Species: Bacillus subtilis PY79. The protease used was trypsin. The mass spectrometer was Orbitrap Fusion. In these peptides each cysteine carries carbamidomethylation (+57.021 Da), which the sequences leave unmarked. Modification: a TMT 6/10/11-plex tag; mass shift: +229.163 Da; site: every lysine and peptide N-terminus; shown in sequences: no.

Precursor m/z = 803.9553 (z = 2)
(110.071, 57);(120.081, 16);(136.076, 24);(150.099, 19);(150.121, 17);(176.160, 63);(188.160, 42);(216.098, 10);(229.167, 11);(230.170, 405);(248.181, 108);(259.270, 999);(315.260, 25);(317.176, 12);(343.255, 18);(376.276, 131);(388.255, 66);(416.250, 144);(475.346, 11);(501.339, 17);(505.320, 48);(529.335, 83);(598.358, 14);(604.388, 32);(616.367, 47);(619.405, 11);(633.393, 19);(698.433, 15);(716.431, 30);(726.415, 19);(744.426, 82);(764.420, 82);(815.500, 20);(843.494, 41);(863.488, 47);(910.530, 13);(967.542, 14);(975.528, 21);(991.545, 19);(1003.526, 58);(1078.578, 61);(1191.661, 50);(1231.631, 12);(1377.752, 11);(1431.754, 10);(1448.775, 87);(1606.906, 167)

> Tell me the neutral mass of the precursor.
It is 1605.896 Da, since (m/z − 1.00728) × 2 gives that value.

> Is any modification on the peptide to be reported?
None to report.

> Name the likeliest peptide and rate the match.
WLSQVCVEK
How sure: 0.99
Runners-up: -

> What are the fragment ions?
ion	m/z
cleaved tag	230.170
y(1)	376.276
a(1)	388.255
b(1)	416.250
a(2)	501.339
y(2)	505.320
b(2)	529.335
b(3)-H2O	598.358
y(3)	604.388
b(3)	616.367
a(4)	716.431
b(4)-H2O	726.415
b(4)	744.426
y(4)	764.420
a(5)	815.500
b(5)	843.494
y(5)	863.488
a(6)	975.528
y(6)	991.545
b(6)	1003.526
y(7)	1078.578
y(8)	1191.661
b(8)	1231.631
precursor	1606.906

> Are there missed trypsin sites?
No site was missed.